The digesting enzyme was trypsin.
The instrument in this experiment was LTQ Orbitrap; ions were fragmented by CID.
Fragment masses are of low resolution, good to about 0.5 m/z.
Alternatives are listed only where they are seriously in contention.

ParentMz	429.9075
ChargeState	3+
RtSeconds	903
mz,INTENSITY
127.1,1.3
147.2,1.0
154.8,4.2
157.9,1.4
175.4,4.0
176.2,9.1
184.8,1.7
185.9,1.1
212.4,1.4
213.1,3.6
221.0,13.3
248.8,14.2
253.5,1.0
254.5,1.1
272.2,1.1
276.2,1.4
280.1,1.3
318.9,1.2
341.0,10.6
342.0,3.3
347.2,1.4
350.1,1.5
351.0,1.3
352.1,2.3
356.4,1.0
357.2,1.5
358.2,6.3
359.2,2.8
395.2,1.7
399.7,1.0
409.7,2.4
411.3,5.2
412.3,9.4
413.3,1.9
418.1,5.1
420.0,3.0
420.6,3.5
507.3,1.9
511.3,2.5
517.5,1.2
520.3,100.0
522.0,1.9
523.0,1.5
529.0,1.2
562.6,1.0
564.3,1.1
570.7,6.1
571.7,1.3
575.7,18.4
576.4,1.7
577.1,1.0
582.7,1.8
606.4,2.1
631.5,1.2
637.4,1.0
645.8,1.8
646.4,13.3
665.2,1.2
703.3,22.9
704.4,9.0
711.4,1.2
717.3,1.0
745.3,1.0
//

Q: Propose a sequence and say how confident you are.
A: FTPRGASPVVEK
Match confidence: 0.95

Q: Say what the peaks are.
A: 520.3: y10^2+, 221.0: a2, 358.2: y3-17, 570.7: y11^2+, 511.3: y10-18^2+